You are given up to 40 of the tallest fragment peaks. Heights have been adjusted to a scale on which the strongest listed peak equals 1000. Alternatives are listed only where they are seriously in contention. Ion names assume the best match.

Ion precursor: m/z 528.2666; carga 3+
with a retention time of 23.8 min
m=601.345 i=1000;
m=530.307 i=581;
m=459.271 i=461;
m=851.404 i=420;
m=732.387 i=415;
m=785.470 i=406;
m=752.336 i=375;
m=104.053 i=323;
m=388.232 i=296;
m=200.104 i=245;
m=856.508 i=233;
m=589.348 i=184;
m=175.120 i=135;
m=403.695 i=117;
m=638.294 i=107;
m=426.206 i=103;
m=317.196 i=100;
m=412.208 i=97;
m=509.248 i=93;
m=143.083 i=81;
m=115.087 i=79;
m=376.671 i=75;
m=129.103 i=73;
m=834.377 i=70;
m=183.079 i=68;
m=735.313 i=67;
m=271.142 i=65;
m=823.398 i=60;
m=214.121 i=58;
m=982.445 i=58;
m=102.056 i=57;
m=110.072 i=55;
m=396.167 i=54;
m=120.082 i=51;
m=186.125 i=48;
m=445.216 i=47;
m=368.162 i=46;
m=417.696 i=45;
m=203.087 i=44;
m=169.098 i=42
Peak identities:
y1: 175.120
y3: 317.196
y4: 388.232
y5: 459.271
y6: 530.307
y7: 601.345
y8: 732.387
b4: 396.167
b5: 509.248
b6: 638.294
b7: 752.336
b7++: 376.671
b8: 851.404
b8++: 426.206
b9: 982.445
b7-NH3: 735.313
b7-NH3++: 368.162
b8-NH3: 834.377
b8-NH3++: 417.696
internal AA-CO: 115.087
internal AA: 143.083
internal NV-CO: 186.125
internal MA: 203.087
internal NV: 214.121
imm(E): 102.056
imm(M): 104.053
imm(H): 110.072
First choice: GSHNLENVMAAAAAAR (0.99)
PTMs: none
Elemental formula: C64H107N23O22S
Matched intensity: 76%
Bonds covered: 11 of 15
From protein: UDP-N-acetylmuramoylalanine--D-glutamate ligase (murD, A0A8S0X6Y9)
Protein's organism: Acididesulfobacillus acetoxydans
Neutral mass: 1581.778 Da
Order not fixed by the main ion series: G1-N4
Likely co-fragmented peptide: AQAPVPGIFR (2+, m/z 528.31): b2 200.104, b3 271.142, y5 589.348, y7 785.470, y8 856.508

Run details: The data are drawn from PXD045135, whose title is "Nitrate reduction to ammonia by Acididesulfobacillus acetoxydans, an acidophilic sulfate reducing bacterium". Biological source: Acididesulfobacillus acetoxydans. Conditions of this sample: strain: DSM 29876; material: cells; medium: anoxic basal medium with glycerol and yeast extract; time: mid-exponential phase; treatment: sulfate as electron acceptor (20 mM sulfate). The digesting enzyme was trypsin. The peptide ions were fragmented by HCD; the mass spectrometer was Orbitrap Exploris 480.